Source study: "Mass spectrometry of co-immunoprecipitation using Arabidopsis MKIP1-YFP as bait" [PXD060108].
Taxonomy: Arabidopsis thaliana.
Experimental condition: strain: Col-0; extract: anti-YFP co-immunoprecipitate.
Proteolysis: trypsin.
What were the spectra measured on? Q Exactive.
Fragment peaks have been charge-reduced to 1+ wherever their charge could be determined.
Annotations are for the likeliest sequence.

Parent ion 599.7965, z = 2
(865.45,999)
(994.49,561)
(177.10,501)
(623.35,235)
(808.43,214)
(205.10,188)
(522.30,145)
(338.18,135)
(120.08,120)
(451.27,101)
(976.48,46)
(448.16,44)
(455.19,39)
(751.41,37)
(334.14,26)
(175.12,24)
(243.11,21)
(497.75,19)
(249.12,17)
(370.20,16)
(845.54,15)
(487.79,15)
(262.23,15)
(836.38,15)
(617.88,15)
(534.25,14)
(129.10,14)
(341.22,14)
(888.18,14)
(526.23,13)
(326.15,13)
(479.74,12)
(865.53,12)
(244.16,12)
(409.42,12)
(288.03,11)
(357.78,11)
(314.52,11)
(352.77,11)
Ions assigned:
ion	m/z
y8	865.45
y9	994.49
a2	177.10
y5	623.35
y7	808.43
b2	205.10
y4	522.30
y2	338.18
immonium F	120.08
y3	451.27
y9-H2O	976.48
y6	751.41
b3	334.14
y1	175.12
int GGQ	243.11
y9++	497.75
Candidate: GFEGGQTALYR
ID confidence: 0.99
Modifications: none | Intensity explained: 90% | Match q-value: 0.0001 | Observed mass: 1197.578 Da